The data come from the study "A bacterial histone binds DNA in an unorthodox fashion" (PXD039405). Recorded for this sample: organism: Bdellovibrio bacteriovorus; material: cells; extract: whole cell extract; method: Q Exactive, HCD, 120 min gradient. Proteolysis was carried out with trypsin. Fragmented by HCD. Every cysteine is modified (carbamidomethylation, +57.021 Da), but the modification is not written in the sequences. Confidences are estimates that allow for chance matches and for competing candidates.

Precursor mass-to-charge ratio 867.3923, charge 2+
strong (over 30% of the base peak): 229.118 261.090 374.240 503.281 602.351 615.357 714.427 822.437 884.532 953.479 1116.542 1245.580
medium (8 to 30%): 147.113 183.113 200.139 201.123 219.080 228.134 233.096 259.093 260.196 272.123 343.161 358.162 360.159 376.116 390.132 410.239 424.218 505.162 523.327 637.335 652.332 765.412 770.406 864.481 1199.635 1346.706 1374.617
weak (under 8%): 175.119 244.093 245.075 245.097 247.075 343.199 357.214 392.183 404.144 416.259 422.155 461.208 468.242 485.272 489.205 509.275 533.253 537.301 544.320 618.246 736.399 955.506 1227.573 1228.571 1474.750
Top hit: LDMEEYMGYVENLK, high
Mods: none
Theoretical neutral mass: 1732.7688 Da
Bond coverage: 12 of 13
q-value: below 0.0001
Protein match: HEPN domain-containing protein (B9G79_14565, A0A1Z3NB55)
Protein positions: 104-117
Taxon: Bdellovibrio bacteriovorus
Neutral mass: 1732.770 Da
Residues the ladder does not order: L1-D2
Peak labels:
147.11 → y(1)
200.14 → int. NL-CO
201.12 → a(2)
219.08 → int. DM-CO
228.13 → int. NL
229.12 → b(2)
233.10 → int. ME-CO
244.09 → int. EN
247.08 → int. DM
259.09 → int. EE
260.20 → y(2)
261.09 → int. ME
343.16 → int. VEN
357.21 → y(3)-NH3
360.16 → b(3)
374.24 → y(3)
376.12 → int. DME
390.13 → int. MEE
392.18 → int. YVE
404.14 → int. EEY-H2O
422.16 → int. EEY
461.21 → a(4)
468.24 → y(8)-H2O++
485.27 → y(4)-H2O
489.21 → b(4)
503.28 → y(4)
505.16 → int. DMEE
602.35 → y(5)
618.25 → b(5)
765.41 → y(6)
822.44 → y(7)
953.48 → y(8)
1116.54 → y(9)
1227.57 → y(10)-H2O
1228.57 → y(10)-H2O iso1
1245.58 → y(10)
1374.62 → y(11)
Probably co-isolated: VGDVVTGSVVEVQSDYVLVDINYK (3+), giving b(3) 272.12, y(3) 424.22, y(4) 537.30, y(5) 652.33, y(7) 864.48